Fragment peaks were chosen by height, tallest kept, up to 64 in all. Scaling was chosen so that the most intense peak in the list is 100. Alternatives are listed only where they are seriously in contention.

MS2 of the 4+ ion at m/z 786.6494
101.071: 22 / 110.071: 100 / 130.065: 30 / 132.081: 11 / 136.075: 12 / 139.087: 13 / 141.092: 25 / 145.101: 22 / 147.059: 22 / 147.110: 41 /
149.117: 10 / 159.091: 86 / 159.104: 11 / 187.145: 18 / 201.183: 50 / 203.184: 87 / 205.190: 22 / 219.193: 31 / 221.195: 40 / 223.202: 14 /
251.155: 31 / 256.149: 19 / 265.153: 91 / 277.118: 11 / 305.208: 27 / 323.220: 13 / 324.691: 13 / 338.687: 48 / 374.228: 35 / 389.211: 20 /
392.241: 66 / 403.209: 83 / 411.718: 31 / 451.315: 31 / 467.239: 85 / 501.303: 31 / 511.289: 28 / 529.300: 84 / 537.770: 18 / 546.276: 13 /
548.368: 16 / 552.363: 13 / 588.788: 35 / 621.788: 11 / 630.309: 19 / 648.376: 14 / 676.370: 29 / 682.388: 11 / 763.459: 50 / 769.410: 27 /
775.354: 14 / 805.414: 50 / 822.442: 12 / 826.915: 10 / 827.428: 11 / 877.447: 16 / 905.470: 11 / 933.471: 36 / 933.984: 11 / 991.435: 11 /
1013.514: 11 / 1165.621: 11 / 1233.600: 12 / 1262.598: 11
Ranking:
1. (itraq8)-SHFEQWGTLTDC(pam)VVMRDPNTK(itraq8) [85%]
Mods: an iTRAQ 8-plex tag on the N-terminus, propionamide on C12 and an iTRAQ 8-plex tag on K21
Explained intensity: 61%
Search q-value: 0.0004
Marked peaks:
101.071 Q immonium
110.071 H immonium
159.091 W immonium
256.149 b_2-18(2+)
265.153 b_2(2+)
277.118 int FE
338.687 b_3(2+)
389.211 y_7(3+)
392.241 b_1
403.209 b_4(2+)
451.315 y_1
467.239 b_5(2+)
501.303 a_2
511.289 b_2-18
529.300 b_2
552.363 y_2
588.788 b_7(2+)
630.309 b_8-18(2+)
648.376 a_3
676.370 b_3
682.388 y_9(2+)
763.459 y_4
769.410 y_10(2+)
805.414 b_4
826.915 y_11(2+)
877.447 y_12(2+)
905.470 a_5
933.471 b_5
933.984 y_13(2+)
1165.621 y_7

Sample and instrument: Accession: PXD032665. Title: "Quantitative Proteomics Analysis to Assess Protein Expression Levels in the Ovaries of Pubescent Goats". Sample: Capra hircus. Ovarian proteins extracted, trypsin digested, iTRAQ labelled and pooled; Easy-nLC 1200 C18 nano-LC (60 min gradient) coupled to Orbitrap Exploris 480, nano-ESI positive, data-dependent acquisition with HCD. Recorded for this sample: strain: Anhui white goat; material: ovary; itraq mix: prepubertal and pubertal ovaries. Protein digestion was performed with trypsin.